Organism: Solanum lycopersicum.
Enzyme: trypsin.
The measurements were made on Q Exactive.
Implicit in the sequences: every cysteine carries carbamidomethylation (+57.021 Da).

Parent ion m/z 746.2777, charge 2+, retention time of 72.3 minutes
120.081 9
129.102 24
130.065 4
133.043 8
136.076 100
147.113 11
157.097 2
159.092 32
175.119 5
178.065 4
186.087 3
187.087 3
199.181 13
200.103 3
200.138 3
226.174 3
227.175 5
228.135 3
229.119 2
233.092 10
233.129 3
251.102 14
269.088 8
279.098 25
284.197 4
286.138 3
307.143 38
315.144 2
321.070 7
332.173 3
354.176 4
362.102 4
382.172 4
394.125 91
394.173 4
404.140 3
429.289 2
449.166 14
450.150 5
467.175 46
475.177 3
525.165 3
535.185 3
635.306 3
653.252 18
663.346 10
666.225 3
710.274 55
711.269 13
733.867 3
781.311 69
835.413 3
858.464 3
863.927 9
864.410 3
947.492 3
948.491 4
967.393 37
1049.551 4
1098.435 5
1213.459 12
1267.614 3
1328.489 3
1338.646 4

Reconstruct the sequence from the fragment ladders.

The neutral mass is 1490.541 Da for the 2+ precursor at m/z 746.2777.

For the y series, read from the C-terminus and start from water plus a proton (19.018):
y1 147.113: +128.095 = K
y2 307.143: +160.030 = C(+57.02)
y3 467.175: +160.032 = C(+57.02)
y4 653.252: +186.077 = W
y5 710.274: +57.022 = G
y6 781.311: +71.037 = A
y7 967.393: +186.082 = W
y8 1098.435: +131.042 = M
y9 1213.459: +115.024 = D
y10 1328.489: +115.030 = D
From: last y ion; to: whole peptide (MH+); difference: 163.06 = Y

Take a proton (1.007) as the start and read the b series from the N-terminus:
b2 279.098: +278.091 = a gap (could be D + Y, or F + M, or M + M(+15.99), in either order)
b3 394.125: +115.027 = D
b4 525.165: +131.040 = M

The matching peptide is YDDMWAGWCCK; 1490.542 Da is its calculated mass.

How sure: confident
Peak assignments:
  129.10 y1-H2O
  133.04 imm(C(cam))
  136.08 imm(Y)
  147.11 y1
  159.09 imm(W)
  251.10 a2
  279.10 b2
  307.14 y2
  315.14 internal WAG
  321.07 internal CC
  362.10 internal DDM
  394.13 b3
  404.14 internal GWC
  449.17 y3-H2O
  450.15 y3-NH3
  467.18 y3
  475.18 internal AGWC
  525.17 b4
  653.25 y4
  710.27 y5
  781.31 y6
  967.39 y7
  1098.44 y8
  1213.46 y9
  1328.49 y10
Looks chimeric with: IIGVEPYGAASMTLSLHEGHR (3+), giving y1 175.12, b2 227.18, b3 284.20, y7 835.41, y9 1049.55, y11 1267.61